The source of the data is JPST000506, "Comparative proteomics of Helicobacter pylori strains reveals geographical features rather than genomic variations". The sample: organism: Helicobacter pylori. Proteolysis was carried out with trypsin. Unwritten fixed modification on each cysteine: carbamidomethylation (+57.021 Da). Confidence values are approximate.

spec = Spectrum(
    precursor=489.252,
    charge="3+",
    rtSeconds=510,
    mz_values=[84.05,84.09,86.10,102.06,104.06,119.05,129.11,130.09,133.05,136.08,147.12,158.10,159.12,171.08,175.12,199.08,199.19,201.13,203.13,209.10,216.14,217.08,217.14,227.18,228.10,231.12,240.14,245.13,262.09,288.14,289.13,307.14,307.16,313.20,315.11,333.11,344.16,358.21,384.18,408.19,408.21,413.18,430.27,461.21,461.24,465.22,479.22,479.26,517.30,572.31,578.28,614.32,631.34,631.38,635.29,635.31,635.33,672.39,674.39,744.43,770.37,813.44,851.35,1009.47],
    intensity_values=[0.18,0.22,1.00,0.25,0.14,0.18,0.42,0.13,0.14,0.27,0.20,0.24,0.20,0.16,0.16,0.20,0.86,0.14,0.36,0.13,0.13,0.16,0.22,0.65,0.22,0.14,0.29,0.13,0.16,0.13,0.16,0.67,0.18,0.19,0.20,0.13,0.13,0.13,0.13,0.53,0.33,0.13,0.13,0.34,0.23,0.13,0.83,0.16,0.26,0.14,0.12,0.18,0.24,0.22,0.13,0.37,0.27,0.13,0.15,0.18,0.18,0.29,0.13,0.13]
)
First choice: LLMVGTSEGVATCK
Posterior probability: 99%
Formula: C61H108N16O21S2 | Residues whose order the peaks leave open: G5-E8
Assignments: y(1)-NH3 (130.09), y(1) (147.12), a(2) (199.19), b(2) (227.18), y(4)-H2O^2 (231.12), int MVG (288.14), y(2)-H2O (289.13), y(2) (307.14), b(3) (358.21), y(3) (408.19), y(4)-H2O (461.21), y(4) (479.22), y(5) (578.28), y(6) (635.31), b(8)-H2O (813.44), y(10) (1009.47)